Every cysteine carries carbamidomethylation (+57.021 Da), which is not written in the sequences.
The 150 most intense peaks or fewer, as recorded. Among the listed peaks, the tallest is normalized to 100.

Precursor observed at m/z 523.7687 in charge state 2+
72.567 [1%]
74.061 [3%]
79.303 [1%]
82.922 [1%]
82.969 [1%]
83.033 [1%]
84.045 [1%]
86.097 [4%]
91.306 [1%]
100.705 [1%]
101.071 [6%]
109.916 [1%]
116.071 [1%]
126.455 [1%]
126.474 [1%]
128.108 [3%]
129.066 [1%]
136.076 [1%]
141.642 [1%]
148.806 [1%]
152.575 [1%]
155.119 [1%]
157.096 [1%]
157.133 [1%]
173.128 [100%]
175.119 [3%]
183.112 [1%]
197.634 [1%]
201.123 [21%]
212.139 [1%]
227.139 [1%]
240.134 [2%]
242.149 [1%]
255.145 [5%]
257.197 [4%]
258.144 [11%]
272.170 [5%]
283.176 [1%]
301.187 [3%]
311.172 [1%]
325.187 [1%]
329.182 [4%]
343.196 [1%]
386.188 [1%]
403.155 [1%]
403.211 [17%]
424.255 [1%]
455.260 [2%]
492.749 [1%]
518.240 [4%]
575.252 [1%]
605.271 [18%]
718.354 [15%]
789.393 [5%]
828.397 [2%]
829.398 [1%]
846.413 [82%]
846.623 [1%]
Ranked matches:
1. TVGALSDMPR, 0.99
Modifications: none; Bond coverage: 8 of 9; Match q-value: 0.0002; Source protein: Uncharacterized protein (SMACR_01351, A0A8S8ZR45); Position in protein: 431-440; Neutral mass: 1045.523 Da
Peak assignments:
- a2+, 173.128
- y8+, 846.413
- b2+, 201.123
- y5+, 605.271
- y3+, 403.211
- y6+, 718.354
- b3+, 258.144
- int. GA-CO, 101.071
- y2+, 272.170
- y2-NH3+, 255.145
- y7+, 789.393
- y4+, 518.240
- imm L/I, 86.097
- b4+, 329.182
- y1+, 175.119
- a1+, 74.061
- a4+, 301.187
- y8-H2O+, 828.397
- b3-H2O+, 240.134
- b4-H2O+, 311.172
- int. GAL, 242.149
- b5-H2O+, 424.255
- y3-NH3+, 386.188
- b2-H2O+, 183.112
- int. VG, 157.096
- int. GA, 129.066
- y8-H2O+ iso1, 829.398

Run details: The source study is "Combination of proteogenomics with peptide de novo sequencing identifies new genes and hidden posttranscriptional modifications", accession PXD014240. The sample is from Sordaria macrospora. Cleavage enzyme: trypsin.